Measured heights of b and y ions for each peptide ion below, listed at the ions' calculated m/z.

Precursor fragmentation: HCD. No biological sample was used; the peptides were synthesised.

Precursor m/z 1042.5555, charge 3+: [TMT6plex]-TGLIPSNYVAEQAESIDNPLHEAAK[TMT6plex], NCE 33
<peaks>
• 614.407/100 b4
• 501.323/48 b3
• 647.393/45 y4
• 784.451/43 y5
• 518.350/34 y3
• 376.276/26 y1
• 994.588/26 y7
• 1174.667/24 b9
• 912.535/23 b7
• 1256.630/22 y21(2+)
• 447.313/20 y2
• 392.729/18 y5(2+)
• 497.798/18 y7(2+)
• 1223.658/18 y9
• 1108.631/17 y8
• 1075.599/10 b8
• 1423.774/8 y11
• 1502.805/8 b12
• 1374.747/7 b11
• 331.218/6 b1
• 388.239/6 b2
</peaks>

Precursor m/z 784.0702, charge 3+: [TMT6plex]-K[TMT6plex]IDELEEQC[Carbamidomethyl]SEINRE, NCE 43
<peaks>
• 408.273/100 b3(2+)
• 472.794/45 b4(2+)
• 593.858/27 b6(2+)
• 658.379/20 b7(2+)
• 529.337/16 b5(2+)
• 531.289/14 y4
• 294.218/12 b1(2+)
• 815.539/12 b3
• 587.428/11 b1
• 907.394/11 y7
• 747.363/10 y6
• 1035.452/8 y8
• 418.204/7 y3
• 722.408/6 b8(2+)
• 1164.495/6 y9
• 304.162/5 y2
• 944.582/5 b4
• 350.760/4 b2(2+)
• 148.060/3 y1
• 1057.666/3 b5
• 1293.538/3 y10
• 1406.622/3 y11
• 700.512/2 b2
• 1186.708/2 b6
• 1535.664/2 y12
• 802.424/1 b9(2+)
• 1315.751/1 b7
</peaks>

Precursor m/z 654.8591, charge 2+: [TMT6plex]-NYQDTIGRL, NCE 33
<peaks>
• 559.356/100 y5
• 750.362/99 b4
• 589.312/43 b8(2+)
• 851.410/31 b5
• 344.213/27 b1
• 965.505/21 y8
• 964.494/16 b6
• 507.276/15 b2
• 635.335/15 b3
• 1021.515/9 b7
• 345.224/8 y3
• 674.383/8 y6
• 458.309/7 y4
• 802.442/7 y7
• 288.203/4 y2
• 132.102/2 y1
</peaks>